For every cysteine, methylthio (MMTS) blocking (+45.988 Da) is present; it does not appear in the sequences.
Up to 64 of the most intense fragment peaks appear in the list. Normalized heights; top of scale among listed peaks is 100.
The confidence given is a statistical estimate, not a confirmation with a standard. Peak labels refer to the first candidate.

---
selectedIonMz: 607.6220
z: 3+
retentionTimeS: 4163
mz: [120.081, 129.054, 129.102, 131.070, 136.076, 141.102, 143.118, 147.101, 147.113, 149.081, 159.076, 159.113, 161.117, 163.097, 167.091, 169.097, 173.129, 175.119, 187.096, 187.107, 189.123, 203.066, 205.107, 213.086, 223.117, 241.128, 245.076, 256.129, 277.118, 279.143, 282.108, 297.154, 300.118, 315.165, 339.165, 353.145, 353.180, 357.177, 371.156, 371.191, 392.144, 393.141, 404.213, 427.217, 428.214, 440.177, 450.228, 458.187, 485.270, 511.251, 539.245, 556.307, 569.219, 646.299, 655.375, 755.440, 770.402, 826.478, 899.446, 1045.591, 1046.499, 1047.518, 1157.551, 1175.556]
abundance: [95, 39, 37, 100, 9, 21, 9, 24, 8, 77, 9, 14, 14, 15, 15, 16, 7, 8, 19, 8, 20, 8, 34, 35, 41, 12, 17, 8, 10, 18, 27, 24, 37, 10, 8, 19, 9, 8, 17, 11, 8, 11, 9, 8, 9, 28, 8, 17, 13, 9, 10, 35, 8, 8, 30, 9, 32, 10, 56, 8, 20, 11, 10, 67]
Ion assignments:
120.08 imm. F
189.12 y2+
282.11 int(PDS-H2O)
300.12 int(PDS)
357.18 int(PTSA)
371.16 int(PDSA)
392.14 int(DEF)
428.21 int(PTSAA)
450.23 b9++
458.19 int(PDSAS)
485.27 b5+
556.31 b6+
646.30 y7+
655.38 b7+
770.40 b8+
899.45 b9+
1157.55 b11-H2O+
1175.56 b11+
Peptide: KPTSAAVDEFEPDSASVA 0.90
Elemental formula: C78H121N19O31 | Precursor mass error: -1.9 ppm | Backbone bonds with an ion: 7 of 17 | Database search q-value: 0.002 | Observed mass: 1819.844 Da | Specificity: one end was not made by the enzyme | Order not fixed by the main ion series: K1-A5, F10-E11, P12-S16, V17-A18

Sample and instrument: Organism: Marchantia polymorpha. Proteins were proteolysed with trypsin. Fragment spectra were generated by HCD and measured on Orbitrap Exploris 480.